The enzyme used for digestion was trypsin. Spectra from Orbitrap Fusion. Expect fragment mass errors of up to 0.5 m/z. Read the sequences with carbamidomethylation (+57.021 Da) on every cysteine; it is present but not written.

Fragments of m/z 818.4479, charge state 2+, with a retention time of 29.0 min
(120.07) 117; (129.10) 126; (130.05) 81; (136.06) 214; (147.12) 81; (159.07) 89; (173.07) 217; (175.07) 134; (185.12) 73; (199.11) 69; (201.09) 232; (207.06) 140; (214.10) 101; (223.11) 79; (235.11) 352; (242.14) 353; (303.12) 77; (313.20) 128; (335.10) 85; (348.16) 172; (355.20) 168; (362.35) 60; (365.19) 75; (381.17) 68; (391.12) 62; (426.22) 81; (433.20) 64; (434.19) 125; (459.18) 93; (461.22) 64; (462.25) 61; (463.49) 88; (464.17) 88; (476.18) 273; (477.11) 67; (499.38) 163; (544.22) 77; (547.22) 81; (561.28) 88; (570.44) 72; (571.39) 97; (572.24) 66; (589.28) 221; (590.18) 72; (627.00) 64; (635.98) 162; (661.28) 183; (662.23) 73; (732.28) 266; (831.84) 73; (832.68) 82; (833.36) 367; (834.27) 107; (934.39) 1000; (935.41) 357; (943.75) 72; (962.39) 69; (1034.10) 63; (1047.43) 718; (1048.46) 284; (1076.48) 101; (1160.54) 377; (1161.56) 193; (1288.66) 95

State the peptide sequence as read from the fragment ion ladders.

Taking the precursor at m/z 818.4479 with its charge of 2+, we get a neutral mass of 1634.881 Da.

y fragments, read from the C-terminus, starting with one water and one proton (19.018):
y1 175.07: +156.05 = R
y2 335.10: +160.03 = C(+57.02)
y3 434.19: +99.09 = V
y4 547.22: +113.03 = L/I
y5 661.28: +114.06 = N
y6 732.28: +71.00 = A
y7 833.36: +101.08 = T
y8 934.39: +101.03 = T
y9 1047.43: +113.04 = L/I
y10 1160.54: +113.11 = L/I
y11 1288.66: +128.12 = K/Q
From the final y ion to the full peptide (MH+): 347.23 = a gap that this step does not resolve

Here is the b series, read from the N-terminus and starting from a proton (1.007):
b2 235.11: +234.10 = maybe A + Y, or F + S, or H + P, or M(+15.99) + S; order not shown
b3 348.16: +113.05 = L/I
b4 476.18: +128.02 = K/Q
b5 589.28: +113.10 = L/I

Combined: {234.10}L(K/Q)LLTTANLVCR. These steps give only the mass of each gap. L stands for leucine or isoleucine, which have the same mass.

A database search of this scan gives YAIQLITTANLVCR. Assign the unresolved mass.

234.10: YA, 234.100 by calculation
Whole peptide: calculated 1634.881 Da, measured 1634.881.

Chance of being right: 0.99
Ions assigned: 175.07 -> y1, 207.06 -> a2, 235.11 -> b2, 335.10 -> y2, 348.16 -> b3, 434.19 -> y3, 459.18 -> b4-NH3, 476.18 -> b4, 477.11 -> b4 iso1, 547.22 -> y4, 561.28 -> a5, 571.39 -> b5-H2O, 589.28 -> b5, 590.18 -> b5 iso1, 635.98 -> y11-H2O 2+, 661.28 -> y5, 662.23 -> y5 iso1, 732.28 -> y6, 833.36 -> y7, 834.27 -> y7 iso1, 934.39 -> y8, 935.41 -> y8 iso1, 1047.43 -> y9, 1048.46 -> y9 iso1, 1160.54 -> y10, 1161.56 -> y10 iso1, 1288.66 -> y11